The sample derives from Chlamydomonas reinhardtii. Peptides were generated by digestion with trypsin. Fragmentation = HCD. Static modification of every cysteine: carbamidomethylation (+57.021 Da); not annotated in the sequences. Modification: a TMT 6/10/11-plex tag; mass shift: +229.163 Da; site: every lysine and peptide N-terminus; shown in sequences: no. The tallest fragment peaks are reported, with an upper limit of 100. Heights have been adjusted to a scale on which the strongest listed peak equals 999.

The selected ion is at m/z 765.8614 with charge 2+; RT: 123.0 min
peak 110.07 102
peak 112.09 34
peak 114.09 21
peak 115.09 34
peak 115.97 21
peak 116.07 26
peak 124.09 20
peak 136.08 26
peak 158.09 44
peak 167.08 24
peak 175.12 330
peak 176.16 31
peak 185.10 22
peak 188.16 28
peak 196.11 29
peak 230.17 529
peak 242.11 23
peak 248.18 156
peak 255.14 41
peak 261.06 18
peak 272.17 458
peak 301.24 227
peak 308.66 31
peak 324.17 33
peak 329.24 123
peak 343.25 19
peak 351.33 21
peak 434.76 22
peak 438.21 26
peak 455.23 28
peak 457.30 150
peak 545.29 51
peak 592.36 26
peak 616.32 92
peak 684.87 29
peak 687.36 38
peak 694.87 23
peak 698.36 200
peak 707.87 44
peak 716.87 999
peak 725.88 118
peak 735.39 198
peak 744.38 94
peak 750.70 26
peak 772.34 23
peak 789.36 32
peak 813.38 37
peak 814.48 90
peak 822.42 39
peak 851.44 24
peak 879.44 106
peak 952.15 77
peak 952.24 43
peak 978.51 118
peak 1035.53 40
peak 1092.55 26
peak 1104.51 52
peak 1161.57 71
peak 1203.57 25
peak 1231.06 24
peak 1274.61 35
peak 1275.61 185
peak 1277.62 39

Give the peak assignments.
imm(R-NH3)	112.09
imm(Y)	136.08
y1-NH3	158.09
y1	175.12
tag ion	230.17
y2-NH3	255.14
y2	272.17
a1	301.24
b1	329.24
y5-H3PO4	455.23
b2	457.30
a3	592.36
y8-H3PO4	698.36
parent-H3PO4^2+	716.87
b4	735.39
y9-H3PO4	813.38
b5	822.42
a6	851.44
b6	879.44
b7	978.51
b8	1035.53
b9	1092.55
y11-H3PO4	1104.51
b10-H3PO4	1161.57

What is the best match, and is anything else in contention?
VQYDSGVGGS(ph)PR
Posterior probability: 99%
Other possibilities: n/a